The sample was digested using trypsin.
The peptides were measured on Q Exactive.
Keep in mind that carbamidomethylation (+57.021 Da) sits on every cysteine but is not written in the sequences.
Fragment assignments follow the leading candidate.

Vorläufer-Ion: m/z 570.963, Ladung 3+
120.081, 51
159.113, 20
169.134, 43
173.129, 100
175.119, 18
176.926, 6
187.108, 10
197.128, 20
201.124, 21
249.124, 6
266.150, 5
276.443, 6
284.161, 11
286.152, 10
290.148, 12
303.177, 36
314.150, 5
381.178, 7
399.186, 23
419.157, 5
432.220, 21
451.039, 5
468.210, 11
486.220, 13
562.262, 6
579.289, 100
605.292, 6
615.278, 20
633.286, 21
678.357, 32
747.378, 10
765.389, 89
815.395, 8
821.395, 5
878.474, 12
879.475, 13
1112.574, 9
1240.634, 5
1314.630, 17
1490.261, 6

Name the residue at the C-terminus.
The residue is arginine (R).

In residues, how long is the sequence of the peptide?
It contains 15 residues.

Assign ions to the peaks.
y1 +R: 175.119
y2 +Q: 303.177
y3 +E: 432.220
y4 +F: 579.289
y4^2: 290.148
y5 +V: 678.357
y6 +S: 765.389
y7 +L: 878.474
y9 +SF: 1112.574
y11 +SD: 1314.630
b2 +SL: 201.124
y2-NH3: 286.152
y4-NH3: 562.262
y6-H2O: 747.378
b8-H2O: 815.395
a2: 173.129
VS-CO internal: 159.113
PV-CO internal: 169.134
VS internal: 187.108
PV internal: 197.128
PVS-H2O internal: 266.150
PVS internal: 284.161
PVSD internal: 399.186
PVSDS internal: 486.220
PVSDSF internal: 633.286
immonium F: 120.081
y7 13C: 879.475

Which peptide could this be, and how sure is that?
SLPVSDSFLSVFEQR [0.99]